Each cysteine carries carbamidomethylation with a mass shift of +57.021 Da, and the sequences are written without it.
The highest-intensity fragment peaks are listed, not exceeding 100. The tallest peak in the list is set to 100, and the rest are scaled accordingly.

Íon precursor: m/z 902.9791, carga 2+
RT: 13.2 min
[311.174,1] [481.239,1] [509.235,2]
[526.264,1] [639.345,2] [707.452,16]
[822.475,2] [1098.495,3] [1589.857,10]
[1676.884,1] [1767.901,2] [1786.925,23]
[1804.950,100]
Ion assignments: 509.235 -> b5-NH3; 526.264 -> b5; 639.345 -> b6; 707.452 -> y6; 822.475 -> y7; 1098.495 -> b10; 1589.857 -> y14; 1676.884 -> y15; 1804.950 -> precursor
Candidate sequences:
#1 QSPNVLTQDDPRPLPK (prob. 0.90)
Modifications: none
Chemical formula: C78H129N23O26
Monoisotopic mass: 1803.9479 Da
Intensity explained: 83%
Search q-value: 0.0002
Source protein: Uncharacterized protein (Amuc_1102, B2UR43)
Taxon: Akkermansia muciniphila
Precursor neutral mass: 1803.944 Da

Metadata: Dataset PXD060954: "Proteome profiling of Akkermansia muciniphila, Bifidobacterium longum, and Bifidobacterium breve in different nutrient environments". The sample analysed here came from Akkermansia muciniphila ATCC BAA-835. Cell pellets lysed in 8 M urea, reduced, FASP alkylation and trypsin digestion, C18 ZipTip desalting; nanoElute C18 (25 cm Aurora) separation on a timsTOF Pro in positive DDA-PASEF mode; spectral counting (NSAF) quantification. Experimental condition: strain: ATCC BAA-835; treatment: monoculture; medium: BHI base medium; material: cell pellet; time: 24 h. Proteolysis: trypsin. MS used: timsTOF Pro.